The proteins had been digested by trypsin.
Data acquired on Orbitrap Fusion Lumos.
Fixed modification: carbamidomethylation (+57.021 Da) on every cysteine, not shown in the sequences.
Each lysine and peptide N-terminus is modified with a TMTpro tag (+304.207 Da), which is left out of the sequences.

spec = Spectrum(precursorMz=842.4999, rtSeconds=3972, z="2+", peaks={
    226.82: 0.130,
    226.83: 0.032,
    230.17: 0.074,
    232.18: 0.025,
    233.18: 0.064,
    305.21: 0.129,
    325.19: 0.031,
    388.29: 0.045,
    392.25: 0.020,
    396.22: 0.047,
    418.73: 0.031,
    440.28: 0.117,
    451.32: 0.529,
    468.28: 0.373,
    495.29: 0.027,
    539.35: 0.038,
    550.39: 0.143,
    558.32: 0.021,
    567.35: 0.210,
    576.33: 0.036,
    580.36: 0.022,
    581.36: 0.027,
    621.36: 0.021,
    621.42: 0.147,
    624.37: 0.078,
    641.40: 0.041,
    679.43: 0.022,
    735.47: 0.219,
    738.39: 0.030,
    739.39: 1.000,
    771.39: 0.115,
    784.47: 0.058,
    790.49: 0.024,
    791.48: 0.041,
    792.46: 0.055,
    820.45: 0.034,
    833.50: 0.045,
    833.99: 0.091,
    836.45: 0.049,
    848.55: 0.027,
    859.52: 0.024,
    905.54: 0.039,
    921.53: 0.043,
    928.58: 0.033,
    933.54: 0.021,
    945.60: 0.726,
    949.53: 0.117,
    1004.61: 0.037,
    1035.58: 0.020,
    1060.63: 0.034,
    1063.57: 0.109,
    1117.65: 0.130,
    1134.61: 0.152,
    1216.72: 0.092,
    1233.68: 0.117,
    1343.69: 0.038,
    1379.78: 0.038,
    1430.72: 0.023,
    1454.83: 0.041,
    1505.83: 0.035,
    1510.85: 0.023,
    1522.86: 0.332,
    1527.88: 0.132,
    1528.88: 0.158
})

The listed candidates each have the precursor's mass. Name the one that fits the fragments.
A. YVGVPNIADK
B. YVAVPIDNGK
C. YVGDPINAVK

Option C. b and y ions matched: 8 for A, 6 for B and 18 for C.

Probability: 99%
Fragment matches: 451.32 (y1) | 550.39 (y2) | 621.42 (y3) | 735.47 (y4) | 848.55 (y5) | 945.60 (y6) | 1060.63 (y7) | 1117.65 (y8) | 1216.72 (y9) | 468.28 (b1) | 567.35 (b2) | 624.37 (b3) | 739.39 (b4) | 836.45 (b5) | 949.53 (b6) | 1063.57 (b7) | 1134.61 (b8) | 1233.68 (b9) | 928.58 (y6-17) | 440.28 (a1) | 539.35 (a2) | 921.53 (a6) | 1035.58 (a7) | 833.50 (precursor-18(2+)) | 833.99 (precursor-17(2+)) | 325.19 (internal-PIN) | 396.22 (internal-PINA) | 495.29 (internal-PINAV) | 305.21 (whole tag)